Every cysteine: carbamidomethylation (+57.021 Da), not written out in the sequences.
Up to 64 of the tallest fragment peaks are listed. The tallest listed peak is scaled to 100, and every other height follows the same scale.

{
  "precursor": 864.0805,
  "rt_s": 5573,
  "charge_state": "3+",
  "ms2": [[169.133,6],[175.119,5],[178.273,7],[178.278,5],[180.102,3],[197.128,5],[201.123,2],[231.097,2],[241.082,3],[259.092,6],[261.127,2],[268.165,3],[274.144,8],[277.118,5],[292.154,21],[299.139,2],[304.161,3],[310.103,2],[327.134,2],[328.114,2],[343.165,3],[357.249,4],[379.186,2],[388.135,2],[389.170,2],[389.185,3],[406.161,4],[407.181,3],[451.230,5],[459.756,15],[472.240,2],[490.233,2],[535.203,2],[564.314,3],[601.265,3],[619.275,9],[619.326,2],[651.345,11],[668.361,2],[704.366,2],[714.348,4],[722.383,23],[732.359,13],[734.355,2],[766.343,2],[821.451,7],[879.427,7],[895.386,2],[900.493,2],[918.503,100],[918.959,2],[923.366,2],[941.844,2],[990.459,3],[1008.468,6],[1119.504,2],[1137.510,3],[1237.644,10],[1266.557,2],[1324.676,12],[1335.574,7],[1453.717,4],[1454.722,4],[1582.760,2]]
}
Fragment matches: 169.133 int(PV-CO), 175.119 y1, 197.128 int(PV), 201.123 int(SL), 231.097 int(TE), 241.082 int(EE-H2O), 259.092 int(EE), 261.127 int(LM[Oxidation]), 268.165 int(PVA), 274.144 y4-NH3^2+, 277.118 int(FE), 304.161 y2, 379.186 b6-H2O^2+, 388.135 int(EEE), 389.185 int(LM[Oxidation]Q), 406.161 int(FEE), 451.230 y3, 459.756 y8^2+, 472.240 int(QTEI), 490.233 int(LM[Oxidation]QT), 535.203 int(FEEE), 564.314 y4, 651.345 y5, 704.366 y6-H2O, 722.383 y6, 821.451 y7, 900.493 y8-H2O, 918.503 y8
Candidates, best first:
- RLM[Oxidation]QTEIFEEESYPVASLFER 0.90
Mods: oxidation on M3
Elemental formula: C115H176N28O38S
Theoretical neutral mass: 2589.2421 Da
Error: -8.7 ppm
Explained intensity: 59%
Bond coverage: 8 of 20
Protein match: DNA replication licensing factor MCM3 (MCM3, P24279)
Protein positions: 912-932
Taxon: Saccharomyces cerevisiae
Specificity: one end was not made by the enzyme
Stretches of unproven order: R1-Y13

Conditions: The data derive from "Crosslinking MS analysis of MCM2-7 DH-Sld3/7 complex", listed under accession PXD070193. Sample species: Saccharomyces cerevisiae. Recorded for this sample: run type: fraction series; material: purified MCM2-7 double hexamer-Sld3/Sld7 protein complex; treatment: BS3 crosslinking; dose: 5 mM BS3; extract: tryptic peptides, size exclusion enriched crosslinked peptides; fraction: SEC fraction 7. Digestion was done with trypsin. The measurements were made on Orbitrap Fusion Lumos.